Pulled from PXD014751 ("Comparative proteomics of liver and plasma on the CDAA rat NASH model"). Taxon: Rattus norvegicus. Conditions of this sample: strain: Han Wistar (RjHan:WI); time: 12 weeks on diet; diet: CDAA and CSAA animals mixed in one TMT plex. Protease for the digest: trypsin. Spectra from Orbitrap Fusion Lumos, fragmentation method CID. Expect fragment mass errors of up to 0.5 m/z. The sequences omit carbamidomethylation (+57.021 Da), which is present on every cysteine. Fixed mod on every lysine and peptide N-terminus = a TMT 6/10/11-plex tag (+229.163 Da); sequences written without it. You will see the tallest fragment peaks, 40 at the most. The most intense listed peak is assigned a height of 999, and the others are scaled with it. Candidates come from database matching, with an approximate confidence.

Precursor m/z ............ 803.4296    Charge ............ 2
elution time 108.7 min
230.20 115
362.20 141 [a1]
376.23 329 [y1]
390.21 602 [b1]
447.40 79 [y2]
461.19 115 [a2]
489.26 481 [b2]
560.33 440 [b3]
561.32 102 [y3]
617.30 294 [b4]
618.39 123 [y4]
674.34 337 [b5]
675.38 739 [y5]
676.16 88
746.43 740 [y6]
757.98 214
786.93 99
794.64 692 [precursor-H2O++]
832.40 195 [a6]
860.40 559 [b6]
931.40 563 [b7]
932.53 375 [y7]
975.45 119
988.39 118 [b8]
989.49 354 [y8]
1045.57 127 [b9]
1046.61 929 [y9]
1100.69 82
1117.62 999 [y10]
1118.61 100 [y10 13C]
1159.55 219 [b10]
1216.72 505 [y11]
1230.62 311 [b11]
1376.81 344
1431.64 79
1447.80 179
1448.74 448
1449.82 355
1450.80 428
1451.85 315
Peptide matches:
* CVAGGWAGGNAK (0.99)
Modifications: only the fixed ones; Elemental formula: C64[13C]8H114N18[15N]2O19S; Mass error: -3.3 ppm; Cleavages seen: 11 of 11; Protein: Dihydropteridine reductase (Qdpr, P11348); Termini: one end was not made by the enzyme; Order not fixed by the main ion series: none